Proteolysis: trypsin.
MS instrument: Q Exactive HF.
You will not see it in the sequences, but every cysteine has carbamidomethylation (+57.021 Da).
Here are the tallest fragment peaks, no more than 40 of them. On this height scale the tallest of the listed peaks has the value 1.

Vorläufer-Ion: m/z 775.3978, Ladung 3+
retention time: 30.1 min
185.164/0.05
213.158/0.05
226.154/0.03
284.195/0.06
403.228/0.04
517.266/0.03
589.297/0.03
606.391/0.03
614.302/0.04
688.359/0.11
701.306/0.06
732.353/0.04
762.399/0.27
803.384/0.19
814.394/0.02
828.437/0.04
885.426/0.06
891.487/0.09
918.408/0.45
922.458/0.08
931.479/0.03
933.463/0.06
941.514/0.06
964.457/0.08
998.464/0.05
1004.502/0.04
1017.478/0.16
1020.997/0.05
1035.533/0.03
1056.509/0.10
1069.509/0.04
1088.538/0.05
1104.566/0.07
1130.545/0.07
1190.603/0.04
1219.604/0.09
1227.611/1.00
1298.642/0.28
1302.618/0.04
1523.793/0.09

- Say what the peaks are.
  1227.611 [y11]; 918.408 [y8]; 1298.642 [y12]; 762.399 [y14(2+)]; 803.384 [y7]; 1017.478 [y9]; 688.359 [y6]; 1056.509 [y20(2+)]; 1523.793 [y14]; 964.457 [y18(2+)]; 284.195 [b3]; 213.158 [b2]; 185.164 [a2]; 1020.997 [y19(2+)]; 614.302 [y11(2+)]; 403.228 [y3]; 589.297 [y5]; 606.391 [PKAPLV internal]; 226.154 [PK internal]

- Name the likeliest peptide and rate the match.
  - VIAISSDDPKAPLVN[+0.9840]DVADVER	99%